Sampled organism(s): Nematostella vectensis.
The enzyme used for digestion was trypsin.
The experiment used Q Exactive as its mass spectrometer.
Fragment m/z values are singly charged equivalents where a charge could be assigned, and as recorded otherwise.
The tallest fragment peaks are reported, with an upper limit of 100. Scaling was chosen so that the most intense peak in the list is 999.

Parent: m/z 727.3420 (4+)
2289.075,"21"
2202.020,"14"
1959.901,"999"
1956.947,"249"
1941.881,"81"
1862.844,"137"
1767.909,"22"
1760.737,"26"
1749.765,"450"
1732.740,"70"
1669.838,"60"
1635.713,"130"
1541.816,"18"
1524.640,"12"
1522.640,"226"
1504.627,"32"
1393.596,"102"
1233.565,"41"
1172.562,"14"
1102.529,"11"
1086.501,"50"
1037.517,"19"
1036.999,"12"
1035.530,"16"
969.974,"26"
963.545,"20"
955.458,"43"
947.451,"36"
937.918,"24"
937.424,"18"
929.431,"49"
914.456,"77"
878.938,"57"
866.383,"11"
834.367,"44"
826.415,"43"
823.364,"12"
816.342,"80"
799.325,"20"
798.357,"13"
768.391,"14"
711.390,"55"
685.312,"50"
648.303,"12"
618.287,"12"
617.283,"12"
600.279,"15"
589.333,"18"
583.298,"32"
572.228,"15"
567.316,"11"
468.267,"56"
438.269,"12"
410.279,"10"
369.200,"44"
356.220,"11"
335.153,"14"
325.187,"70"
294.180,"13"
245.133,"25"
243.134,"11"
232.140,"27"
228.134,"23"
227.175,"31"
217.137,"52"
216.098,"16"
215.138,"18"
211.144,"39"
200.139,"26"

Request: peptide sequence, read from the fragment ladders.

A precursor at m/z 727.3420 with charge 4+ means a neutral mass of 2905.339 Da.

y ions: C-terminus first, starting mass water plus a proton (19.018):
y2 232.140: +213.122 = a gap, perhaps G + R, or N + V
y3 369.200: +137.060 = H
y4 468.267: +99.067 = V
y5 583.298: +115.031 = D
y6 711.390: +128.092 = K
y7 826.415: +115.025 = D
y8 955.458: +129.043 = E
y9 1086.501: +131.043 = M
y10 1233.565: +147.064 = F
y11 1393.596: +160.031 = C(+57.02)
y12 1522.640: +129.044 = E
y13 1635.713: +113.073 = L/I
y14 1749.765: +114.052 = N
y15 1862.844: +113.079 = L/I
y16 1959.901: +97.057 = P
y18 2202.020: +242.119 = a gap, perhaps E + L/I, or K + N, or N + Q
The whole peptide (MH+) lies 704.33 above the last y ion, matching an unresolved gap

Series: b; read from: N-terminus; start: a proton (1.007):
b2 245.133: +244.126 = a gap, perhaps F + P, or L/I + M
b? 618.287: +373.154 = an unresolved gap
b? 834.367: +216.080 = a gap, perhaps D + T, or E + S
b? 947.451: +113.084 = L/I

From b 618.287, y 2202.020 and the neutral mass: 87.05 = S
From b 834.367, y 2202.020 and the neutral mass: 129.03 = E

Putting the steps together: <gap 244.126><gap 373.154>SELPLNLEC(cam)FMEDKDVH<gap 213.122>. This is not a full sequence. I and L are not distinguished.

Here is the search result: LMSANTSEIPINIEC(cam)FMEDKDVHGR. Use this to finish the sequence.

- LM: calculated 244.125, observed 244.126
- SANT: calculated 373.160, observed 373.154
- GR: calculated 213.123, observed 213.122
Calculated mass 2905.341 Da; observed 2905.339 Da.

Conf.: near certain
Peaks accounted for: 200.139 = int. IN-CO; 211.144 = int. IP; 215.138 = int. EI-CO; 216.098 = int. NT; 217.137 = a2; 228.134 = int. IN; 232.140 = y2; 243.134 = int. EI; 245.133 = b2; 325.187 = int. PIN; 369.200 = y3; 438.269 = int. IPIN; 468.267 = y4; 567.316 = int. PINIE; 583.298 = y5; 600.279 = b6-H2O; 617.283 = y10^2; 618.287 = b6; 711.390 = y6; 826.415 = y7; 834.367 = b8; 866.383 = y14-H2O^2; 929.431 = b9-H2O; 947.451 = b9; 955.458 = y8; 1036.999 = y17^2; 1086.501 = y9; 1233.565 = y10; 1393.596 = y11; 1504.627 = y12-H2O; 1522.640 = y12; 1635.713 = y13; 1732.740 = y14-NH3; 1749.765 = y14; 1862.844 = y15; 1941.881 = y16-H2O; 1959.901 = y16; 2202.020 = y18; 2289.075 = y19